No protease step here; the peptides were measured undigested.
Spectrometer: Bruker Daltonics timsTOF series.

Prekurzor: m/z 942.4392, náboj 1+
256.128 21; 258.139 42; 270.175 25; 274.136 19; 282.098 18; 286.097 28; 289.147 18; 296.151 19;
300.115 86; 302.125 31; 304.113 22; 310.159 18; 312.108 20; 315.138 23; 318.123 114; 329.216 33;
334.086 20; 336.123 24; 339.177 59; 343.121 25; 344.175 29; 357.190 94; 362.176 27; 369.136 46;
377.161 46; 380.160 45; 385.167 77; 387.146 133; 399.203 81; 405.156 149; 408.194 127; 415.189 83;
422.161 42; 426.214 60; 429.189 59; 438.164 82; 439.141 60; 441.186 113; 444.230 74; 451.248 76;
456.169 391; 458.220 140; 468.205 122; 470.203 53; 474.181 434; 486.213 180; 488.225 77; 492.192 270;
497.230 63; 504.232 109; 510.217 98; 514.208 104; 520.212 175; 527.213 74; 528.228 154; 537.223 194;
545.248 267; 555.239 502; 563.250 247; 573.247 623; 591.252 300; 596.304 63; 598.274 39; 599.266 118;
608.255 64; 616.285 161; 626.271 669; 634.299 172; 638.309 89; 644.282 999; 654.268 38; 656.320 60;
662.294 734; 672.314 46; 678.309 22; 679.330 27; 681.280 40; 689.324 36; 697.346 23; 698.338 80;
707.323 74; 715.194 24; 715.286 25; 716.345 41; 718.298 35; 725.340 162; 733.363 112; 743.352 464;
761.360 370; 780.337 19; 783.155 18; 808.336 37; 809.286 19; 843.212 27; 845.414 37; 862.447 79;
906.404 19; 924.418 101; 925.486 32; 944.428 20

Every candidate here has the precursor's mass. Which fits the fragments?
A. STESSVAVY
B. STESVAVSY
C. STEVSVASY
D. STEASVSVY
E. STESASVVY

The peptide is STESSVAVY (A).

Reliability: firm, 99%
Assignments: SSV-H2O internal 256.128; SVA internal 258.139; VAV internal 270.175; SSV internal 274.136; ESS-H2O internal 286.097; ESS internal 304.113; b3 318.123; a4 377.161; b4-H2O 387.146; b4 405.156; y4 451.248; b5-H2O 474.181; b5 492.192; b6-H2O 573.247; b6 591.252; a7 634.299; b7-H2O 644.282; b7 662.294; a8 733.363; b8-H2O 743.352; b8 761.360; prec-H2O 924.418